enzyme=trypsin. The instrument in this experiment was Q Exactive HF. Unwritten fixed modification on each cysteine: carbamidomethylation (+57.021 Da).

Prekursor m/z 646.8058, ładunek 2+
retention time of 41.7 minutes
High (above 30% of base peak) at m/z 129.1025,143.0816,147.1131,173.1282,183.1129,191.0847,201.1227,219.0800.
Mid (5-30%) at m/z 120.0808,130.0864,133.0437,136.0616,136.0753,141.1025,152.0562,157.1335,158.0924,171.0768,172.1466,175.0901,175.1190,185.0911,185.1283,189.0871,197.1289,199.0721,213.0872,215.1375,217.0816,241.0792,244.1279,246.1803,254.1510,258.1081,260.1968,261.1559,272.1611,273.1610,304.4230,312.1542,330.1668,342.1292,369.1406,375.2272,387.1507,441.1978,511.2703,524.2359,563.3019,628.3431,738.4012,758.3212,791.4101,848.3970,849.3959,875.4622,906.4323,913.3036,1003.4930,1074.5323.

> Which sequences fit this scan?
1. SMAPDEVTSEVK (prob. 0.99)

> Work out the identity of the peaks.
129.1025 y1-18; 130.0864 y1-17; 147.1131 y1; 191.0847 a2; 219.0800 b2; 246.1803 y2; 312.1542 EVT-18 internal; 330.1668 EVT internal; 342.1292 PDE internal; 375.2272 y3; 441.1978 PDEV internal; 563.3019 y5; 791.4101 y7; 906.4323 y8; 1003.4930 y9; 1074.5323 y10

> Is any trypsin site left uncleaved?
No missed cleavages.

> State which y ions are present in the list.
y1, y2, y3, y5, y7, y8, y9 and y10.

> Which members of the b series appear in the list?
b2.

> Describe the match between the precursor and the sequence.
Theory gives m/z 646.8056; the error is then +0.4 ppm.